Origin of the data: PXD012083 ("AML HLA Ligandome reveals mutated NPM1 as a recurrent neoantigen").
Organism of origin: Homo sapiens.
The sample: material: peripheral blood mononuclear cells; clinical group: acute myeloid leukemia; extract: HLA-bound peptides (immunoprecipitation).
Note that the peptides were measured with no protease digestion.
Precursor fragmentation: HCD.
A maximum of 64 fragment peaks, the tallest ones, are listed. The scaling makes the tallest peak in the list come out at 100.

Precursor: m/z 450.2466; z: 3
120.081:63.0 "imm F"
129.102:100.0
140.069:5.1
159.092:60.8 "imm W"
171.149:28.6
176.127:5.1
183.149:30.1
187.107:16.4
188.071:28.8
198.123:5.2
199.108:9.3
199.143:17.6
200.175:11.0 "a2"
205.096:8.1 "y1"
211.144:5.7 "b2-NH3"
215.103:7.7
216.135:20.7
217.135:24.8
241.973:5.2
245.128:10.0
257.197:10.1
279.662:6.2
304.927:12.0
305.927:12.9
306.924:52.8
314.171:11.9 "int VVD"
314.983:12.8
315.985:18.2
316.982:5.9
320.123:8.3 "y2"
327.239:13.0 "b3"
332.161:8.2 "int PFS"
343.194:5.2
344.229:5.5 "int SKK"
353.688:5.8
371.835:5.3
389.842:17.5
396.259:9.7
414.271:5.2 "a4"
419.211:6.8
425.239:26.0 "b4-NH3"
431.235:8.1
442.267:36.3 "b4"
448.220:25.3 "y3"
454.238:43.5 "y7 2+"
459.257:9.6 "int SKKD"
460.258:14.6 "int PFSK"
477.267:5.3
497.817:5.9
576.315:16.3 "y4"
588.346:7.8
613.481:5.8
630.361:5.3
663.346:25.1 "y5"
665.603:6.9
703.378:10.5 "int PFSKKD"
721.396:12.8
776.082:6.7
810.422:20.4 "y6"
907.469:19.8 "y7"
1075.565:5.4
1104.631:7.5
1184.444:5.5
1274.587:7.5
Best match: KVVDPFSKKDW
ID confidence: 99%
Mods: none
Chemical formula: C64H97N15O17
Monoisotopic mass: 1347.7187 Da
Precursor error: -0.5 ppm
Neutral mass: 1347.718 Da
Stretches of unproven order: K1-V3